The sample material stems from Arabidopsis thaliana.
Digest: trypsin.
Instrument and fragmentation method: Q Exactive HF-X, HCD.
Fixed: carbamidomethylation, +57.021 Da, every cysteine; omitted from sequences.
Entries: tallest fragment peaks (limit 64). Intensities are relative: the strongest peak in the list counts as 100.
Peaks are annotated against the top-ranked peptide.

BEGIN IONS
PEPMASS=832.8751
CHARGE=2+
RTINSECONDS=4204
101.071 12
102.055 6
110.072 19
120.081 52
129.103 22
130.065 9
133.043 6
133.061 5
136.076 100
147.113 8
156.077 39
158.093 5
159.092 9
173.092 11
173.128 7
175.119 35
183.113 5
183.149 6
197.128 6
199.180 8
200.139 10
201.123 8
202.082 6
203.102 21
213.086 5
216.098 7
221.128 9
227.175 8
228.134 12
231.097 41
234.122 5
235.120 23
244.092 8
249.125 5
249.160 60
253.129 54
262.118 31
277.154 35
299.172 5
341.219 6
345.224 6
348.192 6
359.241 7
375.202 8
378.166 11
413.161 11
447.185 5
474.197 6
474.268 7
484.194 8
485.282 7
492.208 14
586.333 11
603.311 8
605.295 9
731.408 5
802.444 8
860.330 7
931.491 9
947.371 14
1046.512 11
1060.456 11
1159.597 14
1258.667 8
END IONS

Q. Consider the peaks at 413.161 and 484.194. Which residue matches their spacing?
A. The residue matching the gap of 71.033 is alanine (A), residue mass 71.037.

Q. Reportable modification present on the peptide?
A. No modifications to list.

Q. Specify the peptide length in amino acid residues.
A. Its length is 15 residues.

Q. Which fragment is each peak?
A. 102.055 = immonium E | 110.072 = immonium H | 120.081 = immonium F | 133.043 = immonium C(cam) | 156.077 = y1 | 203.102 = a2 | 213.086 = b2-H2O | 231.097 = b2 | 235.120 = y2-H2O | 253.129 = y2 | 341.219 = internal NIL | 375.202 = internal FNI | 378.166 = b3 | 413.161 = y3 | 484.194 = y4 | 492.208 = b4 | 605.295 = b5 | 860.330 = y8 | 947.371 = y9 | 1060.456 = y10

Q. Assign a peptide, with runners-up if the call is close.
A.
* TEFNILSGTSMACPH (99%)